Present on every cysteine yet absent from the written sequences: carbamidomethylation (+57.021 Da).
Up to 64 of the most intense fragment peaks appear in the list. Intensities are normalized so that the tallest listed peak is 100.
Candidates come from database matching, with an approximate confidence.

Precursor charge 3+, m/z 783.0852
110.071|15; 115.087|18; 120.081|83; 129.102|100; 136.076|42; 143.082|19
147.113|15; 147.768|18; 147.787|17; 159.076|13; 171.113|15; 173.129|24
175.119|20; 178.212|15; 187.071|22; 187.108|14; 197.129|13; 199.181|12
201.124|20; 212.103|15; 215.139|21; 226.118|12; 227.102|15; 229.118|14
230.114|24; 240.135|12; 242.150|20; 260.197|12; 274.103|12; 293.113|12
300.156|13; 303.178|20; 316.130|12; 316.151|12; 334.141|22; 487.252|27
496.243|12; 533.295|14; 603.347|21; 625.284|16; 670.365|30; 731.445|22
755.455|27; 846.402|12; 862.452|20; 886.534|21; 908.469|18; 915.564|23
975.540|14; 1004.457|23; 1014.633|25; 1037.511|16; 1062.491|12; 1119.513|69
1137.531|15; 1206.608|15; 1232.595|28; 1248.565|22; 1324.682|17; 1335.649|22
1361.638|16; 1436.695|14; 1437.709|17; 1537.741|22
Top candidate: no confident match
Observed mass: 2346.234 Da

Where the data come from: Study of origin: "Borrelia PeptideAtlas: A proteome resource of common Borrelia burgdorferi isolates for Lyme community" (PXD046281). The analysed material came from Borreliella burgdorferi. Sample details: run type: fraction series; strain: B31-5A4; extract: total proteome, high pH reversed-phase fractionation; fraction: fraction 7.